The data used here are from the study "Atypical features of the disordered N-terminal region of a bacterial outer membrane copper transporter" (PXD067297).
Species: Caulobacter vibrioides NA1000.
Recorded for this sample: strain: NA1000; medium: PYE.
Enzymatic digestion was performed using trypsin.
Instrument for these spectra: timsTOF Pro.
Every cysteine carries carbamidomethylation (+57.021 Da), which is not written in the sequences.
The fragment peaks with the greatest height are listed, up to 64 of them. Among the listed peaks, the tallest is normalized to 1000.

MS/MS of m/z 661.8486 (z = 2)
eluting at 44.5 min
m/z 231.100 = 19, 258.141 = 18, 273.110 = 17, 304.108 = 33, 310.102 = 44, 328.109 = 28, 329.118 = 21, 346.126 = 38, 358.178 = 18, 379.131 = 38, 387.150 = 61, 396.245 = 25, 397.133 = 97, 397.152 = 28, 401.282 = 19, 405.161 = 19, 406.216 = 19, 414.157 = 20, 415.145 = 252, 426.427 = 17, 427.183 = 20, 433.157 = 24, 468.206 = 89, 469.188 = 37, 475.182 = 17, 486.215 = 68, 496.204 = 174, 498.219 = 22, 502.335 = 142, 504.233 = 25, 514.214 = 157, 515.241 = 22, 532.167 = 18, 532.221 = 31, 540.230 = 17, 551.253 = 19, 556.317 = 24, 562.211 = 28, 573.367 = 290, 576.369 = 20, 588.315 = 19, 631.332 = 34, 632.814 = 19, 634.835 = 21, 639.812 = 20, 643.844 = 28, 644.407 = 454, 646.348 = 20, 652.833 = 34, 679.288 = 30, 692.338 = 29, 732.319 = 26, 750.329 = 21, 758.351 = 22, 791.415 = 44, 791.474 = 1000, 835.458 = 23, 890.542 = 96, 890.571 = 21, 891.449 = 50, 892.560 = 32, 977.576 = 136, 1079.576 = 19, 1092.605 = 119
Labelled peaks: 401.28 (y3), 502.34 (y4), 573.37 (y5), 644.41 (y6), 791.47 (y7), 396.25 (y7++), 890.54 (y8), 977.58 (y9), 1092.61 (y10), 231.10 (b2), 346.13 (b3), 433.16 (b4), 532.22 (b5), 679.29 (b6), 750.33 (b7), 588.32 (y11-H2O++), 328.11 (b3-H2O), 415.15 (b4-H2O), 514.21 (b5-H2O), 732.32 (b7-H2O), 405.16 (a4), 504.23 (a5), 652.83 (precursor-H2O++)
Ranking:
- ETDSVFAATLLR (99%)
Mods: none | Chemical formula: C58H95N15O20 | Theoretical neutral mass: 1321.6878 Da | Error: -3.9 ppm | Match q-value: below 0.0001 | Observed mass: 1321.683 Da | Order not shown by the fragments: E1-T2, L10-R12